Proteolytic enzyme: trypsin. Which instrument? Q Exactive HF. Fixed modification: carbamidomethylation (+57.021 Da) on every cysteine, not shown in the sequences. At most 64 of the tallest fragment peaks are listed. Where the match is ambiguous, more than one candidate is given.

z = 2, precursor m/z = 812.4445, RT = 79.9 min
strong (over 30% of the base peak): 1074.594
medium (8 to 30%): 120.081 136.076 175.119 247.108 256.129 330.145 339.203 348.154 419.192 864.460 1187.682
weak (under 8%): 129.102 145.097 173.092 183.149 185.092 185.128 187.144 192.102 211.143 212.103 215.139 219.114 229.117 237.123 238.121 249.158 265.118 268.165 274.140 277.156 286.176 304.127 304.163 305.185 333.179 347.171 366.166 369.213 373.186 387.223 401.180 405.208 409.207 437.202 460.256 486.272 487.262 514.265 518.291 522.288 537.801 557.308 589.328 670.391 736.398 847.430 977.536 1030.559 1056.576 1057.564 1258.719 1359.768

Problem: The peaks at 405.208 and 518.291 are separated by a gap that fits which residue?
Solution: The match is leucine or isoleucine (L/I): gap 113.083, residue mass 113.084.

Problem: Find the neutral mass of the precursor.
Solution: From (m/z − 1.00728) × 2 we get 1622.874 Da.

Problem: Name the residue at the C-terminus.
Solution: Arginine (R)

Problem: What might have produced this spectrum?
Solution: YTTALPLQFAITER
Assignment confidence: 0.99

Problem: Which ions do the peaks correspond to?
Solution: 175.119 (y1); 304.163 (y2); 405.208 (y3); 518.291 (y4); 589.328 (y5); 736.398 (y6); 864.460 (y7); 977.536 (y8); 1074.594 (y9); 537.801 (y9^2+); 1187.682 (y10); 1258.719 (y11); 1359.768 (y12); 265.118 (b2); 366.166 (b3); 437.202 (b4); 847.430 (y7-NH3); 1056.576 (y9-H2O); 1057.564 (y9-NH3); 247.108 (b2-H2O); 348.154 (b3-H2O); 419.192 (b4-H2O); 237.123 (a2); 409.207 (a4); 145.097 (int TA-CO); 173.092 (int TA); 183.149 (int LP-CO); 185.128 (int AL); 187.144 (int IT-CO); 211.143 (int LP); 215.139 (int IT); 219.114 (int FA); 256.129 (int TTA-H2O); 268.165 (int TAL-H2O); 274.140 (int TTA); 286.176 (int TAL); 339.203 (int PLQ); 347.171 (int QFA); 387.223 (int TTAL); 460.256 (int LQFA); 486.272 (int PLQF); 557.308 (int PLQFA); 670.391 (int PLQFAI); 120.081 (imm. F); 136.076 (imm. Y)

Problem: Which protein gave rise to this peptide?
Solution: Transcriptional regulator, AsnC family (SAMN04488557_4156, A0A1I7NWT5, Hyphomicrobium facile), residues 144 to 157.

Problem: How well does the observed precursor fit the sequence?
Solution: The deviation from the calculated m/z of 812.4407 is +4.7 ppm.

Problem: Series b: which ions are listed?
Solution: b2, b3 and b4.

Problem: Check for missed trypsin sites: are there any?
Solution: No site was missed.